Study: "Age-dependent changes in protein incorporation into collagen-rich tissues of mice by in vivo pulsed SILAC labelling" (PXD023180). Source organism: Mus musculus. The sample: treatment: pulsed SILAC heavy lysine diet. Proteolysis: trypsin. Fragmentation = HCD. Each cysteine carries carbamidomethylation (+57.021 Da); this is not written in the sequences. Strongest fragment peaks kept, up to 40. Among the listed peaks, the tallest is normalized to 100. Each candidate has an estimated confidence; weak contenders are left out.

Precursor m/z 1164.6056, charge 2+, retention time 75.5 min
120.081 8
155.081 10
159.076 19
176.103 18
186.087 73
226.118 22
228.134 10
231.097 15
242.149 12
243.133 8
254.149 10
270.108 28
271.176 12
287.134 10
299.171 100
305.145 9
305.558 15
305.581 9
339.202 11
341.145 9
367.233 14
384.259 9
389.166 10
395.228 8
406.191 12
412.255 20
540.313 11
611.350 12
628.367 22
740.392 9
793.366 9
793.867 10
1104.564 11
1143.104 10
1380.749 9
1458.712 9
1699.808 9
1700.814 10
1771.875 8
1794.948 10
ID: ANLLQAEIEELRATLEQTER(cit), 90%
Cleavages seen: 12 of 19
Stretches of unproven order: A1-N2, I8-L11, A13-E16
Annotated peaks:
y1-NH3 159.076
y1 176.103
b2 186.087
int(NL) 228.134
int(TE) 231.097
int(LQ) 242.149
int(EI) 243.133
a3 271.176
y2-H2O 287.134
b3 299.171
y2 305.145
a4 384.259
y3-NH3 389.166
b4-NH3 395.228
y3 406.191
b4 412.255
b5 540.313
b6 611.350
b7 740.392
y9 1104.564
b12 1380.749
y12-NH3 1458.712
y15-NH3 1771.875
b16 1794.948